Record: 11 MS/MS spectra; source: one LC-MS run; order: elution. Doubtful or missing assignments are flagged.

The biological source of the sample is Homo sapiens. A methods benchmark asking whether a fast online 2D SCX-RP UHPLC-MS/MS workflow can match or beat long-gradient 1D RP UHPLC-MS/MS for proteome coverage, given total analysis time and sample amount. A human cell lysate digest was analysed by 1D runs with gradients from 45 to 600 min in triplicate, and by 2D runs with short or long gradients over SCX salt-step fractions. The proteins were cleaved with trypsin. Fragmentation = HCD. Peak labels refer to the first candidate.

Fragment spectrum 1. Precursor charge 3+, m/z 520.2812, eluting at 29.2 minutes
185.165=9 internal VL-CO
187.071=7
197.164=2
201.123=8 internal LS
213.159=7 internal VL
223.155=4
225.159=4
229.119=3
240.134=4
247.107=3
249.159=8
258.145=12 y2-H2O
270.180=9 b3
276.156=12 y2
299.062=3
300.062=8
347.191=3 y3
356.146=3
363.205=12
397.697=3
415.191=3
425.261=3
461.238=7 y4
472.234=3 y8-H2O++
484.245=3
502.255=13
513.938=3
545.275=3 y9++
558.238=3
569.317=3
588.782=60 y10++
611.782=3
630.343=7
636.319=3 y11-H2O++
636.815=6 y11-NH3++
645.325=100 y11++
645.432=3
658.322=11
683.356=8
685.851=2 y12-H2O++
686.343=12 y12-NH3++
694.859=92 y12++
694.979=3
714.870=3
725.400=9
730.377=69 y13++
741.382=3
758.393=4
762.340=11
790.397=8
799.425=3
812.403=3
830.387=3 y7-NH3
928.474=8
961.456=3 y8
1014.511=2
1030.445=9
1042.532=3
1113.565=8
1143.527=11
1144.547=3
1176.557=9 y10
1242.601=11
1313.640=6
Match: VAVLSQNRTENAQ[+0.9840]K
Estimated confidence: 0.98
Precursor mass error: +6.8 ppm; Protein: Acetyl-CoA acetyltransferase, cytosolic (ACAT2, Q9BWD1); Protein positions: 181-194; Residues the ladder does not order: N7-E10, Q13-K14

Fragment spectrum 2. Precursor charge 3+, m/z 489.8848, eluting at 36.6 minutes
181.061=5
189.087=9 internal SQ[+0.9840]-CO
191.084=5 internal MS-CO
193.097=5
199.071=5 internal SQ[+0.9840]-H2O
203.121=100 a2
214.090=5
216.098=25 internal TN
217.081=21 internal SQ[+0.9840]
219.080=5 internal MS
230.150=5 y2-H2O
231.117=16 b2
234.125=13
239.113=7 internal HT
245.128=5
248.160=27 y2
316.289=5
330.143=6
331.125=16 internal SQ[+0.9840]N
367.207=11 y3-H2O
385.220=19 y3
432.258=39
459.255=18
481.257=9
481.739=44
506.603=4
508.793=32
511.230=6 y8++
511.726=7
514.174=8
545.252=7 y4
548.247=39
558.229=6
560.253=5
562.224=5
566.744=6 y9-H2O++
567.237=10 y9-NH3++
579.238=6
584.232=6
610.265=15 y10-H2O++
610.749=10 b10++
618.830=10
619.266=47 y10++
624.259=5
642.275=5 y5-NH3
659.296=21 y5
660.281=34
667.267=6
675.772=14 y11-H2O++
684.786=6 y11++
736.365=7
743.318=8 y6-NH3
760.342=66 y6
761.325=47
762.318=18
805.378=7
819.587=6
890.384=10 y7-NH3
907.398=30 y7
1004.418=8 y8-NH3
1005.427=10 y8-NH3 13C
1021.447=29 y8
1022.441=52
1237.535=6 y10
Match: VMSQ[+0.9840]NFTNC[+57.0215]HTK
Estimated confidence: 0.45
Runners-up: VMSQN[+0.9840]FTNC[+57.0215]HTK (0.40); VMSQNFTN[+0.9840]C[+57.0215]HTK (0.15)
Protein: Ras GTPase-activating protein-binding protein 1 (G3BP1, Q13283); Protein positions: 65-76

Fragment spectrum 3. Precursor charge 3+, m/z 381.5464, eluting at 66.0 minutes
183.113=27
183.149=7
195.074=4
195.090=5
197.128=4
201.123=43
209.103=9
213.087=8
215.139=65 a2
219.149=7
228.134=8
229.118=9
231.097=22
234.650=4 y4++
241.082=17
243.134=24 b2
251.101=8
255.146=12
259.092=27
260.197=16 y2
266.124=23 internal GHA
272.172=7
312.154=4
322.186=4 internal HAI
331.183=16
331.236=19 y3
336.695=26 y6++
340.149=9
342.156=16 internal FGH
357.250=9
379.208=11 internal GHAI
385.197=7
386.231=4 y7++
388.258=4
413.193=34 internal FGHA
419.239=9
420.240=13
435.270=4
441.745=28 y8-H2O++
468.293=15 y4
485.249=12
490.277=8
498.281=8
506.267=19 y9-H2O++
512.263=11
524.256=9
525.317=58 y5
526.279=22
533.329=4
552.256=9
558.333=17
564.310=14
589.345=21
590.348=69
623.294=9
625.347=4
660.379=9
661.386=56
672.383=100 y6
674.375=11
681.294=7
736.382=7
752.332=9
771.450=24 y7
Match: LQ[+0.9840]EVFGHAIK
Estimated confidence: 0.99
Precursor mass error: +3.7 ppm; Protein: Arginine--tRNA ligase, cytoplasmic (RARS1, P54136); Protein positions: 80-89; Residues the ladder does not order: L1-Q2, I9-K10

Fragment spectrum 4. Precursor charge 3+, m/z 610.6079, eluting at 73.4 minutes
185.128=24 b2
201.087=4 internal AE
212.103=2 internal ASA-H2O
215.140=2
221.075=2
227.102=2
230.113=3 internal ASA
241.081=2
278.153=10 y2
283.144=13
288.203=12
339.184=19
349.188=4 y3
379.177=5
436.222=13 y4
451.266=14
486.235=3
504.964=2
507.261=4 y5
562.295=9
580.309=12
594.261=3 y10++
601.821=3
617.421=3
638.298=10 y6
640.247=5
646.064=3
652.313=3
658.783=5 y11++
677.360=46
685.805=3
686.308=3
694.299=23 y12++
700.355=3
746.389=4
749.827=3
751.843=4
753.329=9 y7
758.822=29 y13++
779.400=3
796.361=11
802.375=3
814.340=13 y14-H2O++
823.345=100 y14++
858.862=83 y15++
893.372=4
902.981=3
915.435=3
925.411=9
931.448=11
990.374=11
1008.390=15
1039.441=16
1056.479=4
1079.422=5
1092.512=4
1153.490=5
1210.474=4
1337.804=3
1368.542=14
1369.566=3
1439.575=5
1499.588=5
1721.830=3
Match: LAEQ[+0.9840]AERYDDMASAMK
Estimated confidence: 0.99
Precursor mass error: +2.6 ppm; Protein: 14-3-3 protein eta (YWHAH, Q04917); Protein positions: 13-28; Residues the ladder does not order: R7-D9, M15-K16

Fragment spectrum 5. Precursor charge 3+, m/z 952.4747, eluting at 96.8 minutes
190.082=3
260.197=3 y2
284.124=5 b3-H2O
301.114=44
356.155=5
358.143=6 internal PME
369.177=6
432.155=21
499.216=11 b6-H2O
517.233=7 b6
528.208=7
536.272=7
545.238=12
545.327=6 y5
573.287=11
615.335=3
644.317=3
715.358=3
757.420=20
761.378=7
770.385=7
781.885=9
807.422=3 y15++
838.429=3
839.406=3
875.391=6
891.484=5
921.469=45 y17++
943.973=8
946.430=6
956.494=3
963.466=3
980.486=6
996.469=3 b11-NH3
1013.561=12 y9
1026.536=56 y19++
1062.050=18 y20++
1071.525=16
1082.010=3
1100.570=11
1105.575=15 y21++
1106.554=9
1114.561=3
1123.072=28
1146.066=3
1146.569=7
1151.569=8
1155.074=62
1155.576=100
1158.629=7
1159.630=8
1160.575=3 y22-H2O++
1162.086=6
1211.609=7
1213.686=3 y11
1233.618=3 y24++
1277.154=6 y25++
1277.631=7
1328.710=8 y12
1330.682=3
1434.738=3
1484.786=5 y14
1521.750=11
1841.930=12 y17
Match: ATESGAQSAPLPMEGVDISPKQDEGVLK as its M+1 isotope
Estimated confidence: 0.70
Runners-up: ATESGAQ[+0.9840]SAPLPMEGVDISPKQDEGVLK (0.20)
Protein: Peptidyl-prolyl cis-trans isomerase FKBP4 (FKBP4, Q02790); Protein positions: 8-35

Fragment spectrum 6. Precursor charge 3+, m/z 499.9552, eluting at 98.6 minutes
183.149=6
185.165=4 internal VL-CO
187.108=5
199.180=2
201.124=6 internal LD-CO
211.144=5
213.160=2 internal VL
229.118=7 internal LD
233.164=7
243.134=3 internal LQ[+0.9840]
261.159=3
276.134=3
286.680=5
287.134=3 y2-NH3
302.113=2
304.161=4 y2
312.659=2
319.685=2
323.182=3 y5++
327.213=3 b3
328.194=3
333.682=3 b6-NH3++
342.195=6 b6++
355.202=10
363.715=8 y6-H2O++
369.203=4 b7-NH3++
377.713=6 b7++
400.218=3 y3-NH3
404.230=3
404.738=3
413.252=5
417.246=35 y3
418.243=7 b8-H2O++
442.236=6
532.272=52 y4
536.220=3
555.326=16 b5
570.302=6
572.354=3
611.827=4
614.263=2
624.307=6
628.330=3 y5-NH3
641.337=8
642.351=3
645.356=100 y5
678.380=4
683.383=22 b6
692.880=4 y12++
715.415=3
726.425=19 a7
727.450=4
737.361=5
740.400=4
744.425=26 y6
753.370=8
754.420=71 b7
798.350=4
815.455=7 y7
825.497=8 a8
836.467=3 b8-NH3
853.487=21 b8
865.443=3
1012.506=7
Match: LGRLDQAVLDLQ[+0.9840]R
Estimated confidence: 0.99
Precursor mass error: +8.5 ppm; Protein: Protein unc-45 homolog A (UNC45A, Q9H3U1); Protein positions: 105-117; Residues the ladder does not order: G2-R3, L4-D5, Q12-R13

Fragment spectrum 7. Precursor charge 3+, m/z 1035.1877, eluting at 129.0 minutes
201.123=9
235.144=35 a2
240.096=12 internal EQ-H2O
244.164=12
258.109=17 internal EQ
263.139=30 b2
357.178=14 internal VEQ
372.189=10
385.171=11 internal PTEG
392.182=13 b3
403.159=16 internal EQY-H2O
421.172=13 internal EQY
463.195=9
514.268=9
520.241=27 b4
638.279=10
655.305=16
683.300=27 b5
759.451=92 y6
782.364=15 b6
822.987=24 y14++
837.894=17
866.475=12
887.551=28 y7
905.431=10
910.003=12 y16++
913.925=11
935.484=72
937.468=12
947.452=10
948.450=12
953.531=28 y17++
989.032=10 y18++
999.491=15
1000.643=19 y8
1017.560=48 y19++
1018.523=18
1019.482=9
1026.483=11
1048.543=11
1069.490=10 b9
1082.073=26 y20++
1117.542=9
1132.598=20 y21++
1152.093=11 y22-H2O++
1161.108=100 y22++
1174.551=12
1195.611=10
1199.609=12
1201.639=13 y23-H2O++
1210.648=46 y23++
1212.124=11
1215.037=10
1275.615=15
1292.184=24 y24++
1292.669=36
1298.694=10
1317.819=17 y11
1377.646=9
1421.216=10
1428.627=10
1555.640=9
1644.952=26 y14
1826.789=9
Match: YVEQYVGTEGASSSPTEGFLLKPVFLQR as its M+1 isotope
Estimated confidence: 0.90
Protein: Paired amphipathic helix protein Sin3b (SIN3B, O75182); Protein positions: 990-1017; Residues the ladder does not order: Y1-V2, P15-E17, G18-L20, P23-R28

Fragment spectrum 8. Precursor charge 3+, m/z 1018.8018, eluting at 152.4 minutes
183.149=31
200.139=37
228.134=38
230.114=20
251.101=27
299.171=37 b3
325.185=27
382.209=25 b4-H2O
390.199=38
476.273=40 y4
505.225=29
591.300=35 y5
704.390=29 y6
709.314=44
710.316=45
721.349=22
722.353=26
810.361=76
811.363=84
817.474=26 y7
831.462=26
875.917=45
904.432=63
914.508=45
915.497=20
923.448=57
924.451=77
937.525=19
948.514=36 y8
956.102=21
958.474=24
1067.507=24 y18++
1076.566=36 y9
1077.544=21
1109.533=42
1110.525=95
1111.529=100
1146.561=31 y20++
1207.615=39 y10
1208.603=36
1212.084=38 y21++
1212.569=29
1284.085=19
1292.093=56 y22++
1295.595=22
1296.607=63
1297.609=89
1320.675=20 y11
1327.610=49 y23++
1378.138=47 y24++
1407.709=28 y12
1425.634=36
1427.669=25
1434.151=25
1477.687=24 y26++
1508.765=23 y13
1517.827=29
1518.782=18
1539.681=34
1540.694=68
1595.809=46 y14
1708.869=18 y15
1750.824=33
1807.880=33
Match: VAQTAC[+57.0215]MSAC[+57.0215]QHLSTSLMQMLLDSELK as its M+1 isotope
Estimated confidence: 0.90
Protein: Exocyst complex component 6 (EXOC6, Q8TAG9); Protein positions: 654-680; Residues the ladder does not order: A2-Q3, S8-A9, C10-H12, S24-K27

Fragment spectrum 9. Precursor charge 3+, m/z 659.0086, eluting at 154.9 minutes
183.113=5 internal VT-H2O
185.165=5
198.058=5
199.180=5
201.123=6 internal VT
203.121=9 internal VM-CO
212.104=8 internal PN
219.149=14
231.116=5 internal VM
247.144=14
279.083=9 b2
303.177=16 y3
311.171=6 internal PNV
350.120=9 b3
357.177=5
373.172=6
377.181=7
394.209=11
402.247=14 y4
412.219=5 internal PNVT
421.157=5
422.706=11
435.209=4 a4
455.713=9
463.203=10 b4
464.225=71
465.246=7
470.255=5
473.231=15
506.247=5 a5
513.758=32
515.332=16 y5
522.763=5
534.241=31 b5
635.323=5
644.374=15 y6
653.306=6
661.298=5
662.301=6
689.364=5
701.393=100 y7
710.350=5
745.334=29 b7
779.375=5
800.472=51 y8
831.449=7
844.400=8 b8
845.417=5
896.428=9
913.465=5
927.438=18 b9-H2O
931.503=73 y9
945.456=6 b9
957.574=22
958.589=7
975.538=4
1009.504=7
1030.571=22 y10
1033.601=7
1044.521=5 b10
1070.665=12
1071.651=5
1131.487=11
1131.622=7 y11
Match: M[+15.9949]MAIAPNVTVMVGELVGAR
Estimated confidence: 0.65
Runners-up: MM[+15.9949]AIAPNVTVMVGELVGAR (0.30)
Protein: Nucleolar protein 58 (NOP58, Q9Y2X3); Protein positions: 279-297

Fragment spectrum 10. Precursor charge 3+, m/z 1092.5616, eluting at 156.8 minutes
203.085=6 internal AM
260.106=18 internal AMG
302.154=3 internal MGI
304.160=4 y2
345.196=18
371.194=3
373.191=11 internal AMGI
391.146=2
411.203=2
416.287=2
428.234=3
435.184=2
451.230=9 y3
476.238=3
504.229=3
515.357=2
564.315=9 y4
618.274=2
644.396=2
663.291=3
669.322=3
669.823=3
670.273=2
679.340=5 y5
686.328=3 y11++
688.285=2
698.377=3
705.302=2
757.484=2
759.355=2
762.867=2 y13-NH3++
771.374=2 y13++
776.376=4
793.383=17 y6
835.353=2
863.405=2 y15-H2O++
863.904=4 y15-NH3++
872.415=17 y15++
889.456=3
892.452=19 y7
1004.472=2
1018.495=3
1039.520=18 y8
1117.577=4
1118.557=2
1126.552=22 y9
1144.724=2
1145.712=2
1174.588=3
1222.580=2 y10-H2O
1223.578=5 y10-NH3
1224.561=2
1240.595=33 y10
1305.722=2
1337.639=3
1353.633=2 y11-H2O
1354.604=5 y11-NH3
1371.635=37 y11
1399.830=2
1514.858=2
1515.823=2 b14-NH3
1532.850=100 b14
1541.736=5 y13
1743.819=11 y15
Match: [+42.0106]-VLKQVHPDTGISSKAMGIMNSFVNDIFER
Estimated confidence: 0.90
Precursor mass error: +4.6 ppm; Residues the ladder does not order: V1-K14, A15-M16, G17-I18, E28-R29

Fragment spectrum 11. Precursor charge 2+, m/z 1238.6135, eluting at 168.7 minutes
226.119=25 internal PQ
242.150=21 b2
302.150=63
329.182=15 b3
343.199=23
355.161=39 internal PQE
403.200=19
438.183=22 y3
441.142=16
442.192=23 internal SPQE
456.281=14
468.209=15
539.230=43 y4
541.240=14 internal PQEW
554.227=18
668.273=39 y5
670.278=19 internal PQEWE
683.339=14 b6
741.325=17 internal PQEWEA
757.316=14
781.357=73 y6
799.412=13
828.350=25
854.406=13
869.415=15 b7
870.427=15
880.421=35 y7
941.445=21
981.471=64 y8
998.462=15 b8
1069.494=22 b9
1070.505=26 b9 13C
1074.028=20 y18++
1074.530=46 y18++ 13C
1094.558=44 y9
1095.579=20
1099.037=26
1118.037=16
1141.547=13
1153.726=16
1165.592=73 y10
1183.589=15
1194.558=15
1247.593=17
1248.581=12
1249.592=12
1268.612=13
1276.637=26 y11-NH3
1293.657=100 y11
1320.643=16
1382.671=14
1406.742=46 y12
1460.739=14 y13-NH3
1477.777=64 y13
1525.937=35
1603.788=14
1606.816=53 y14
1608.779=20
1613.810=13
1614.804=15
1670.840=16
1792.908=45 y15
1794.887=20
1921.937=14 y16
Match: IQSPQEWEAIQALTVLETC[+57.0215]MK as its M+1 isotope
Estimated confidence: 0.90
Protein: ADP-ribosylation factor-binding protein GGA1 (GGA1, Q9UJY5); Protein positions: 55-75; Residues the ladder does not order: I1-Q2, P4-Q5, C19-K21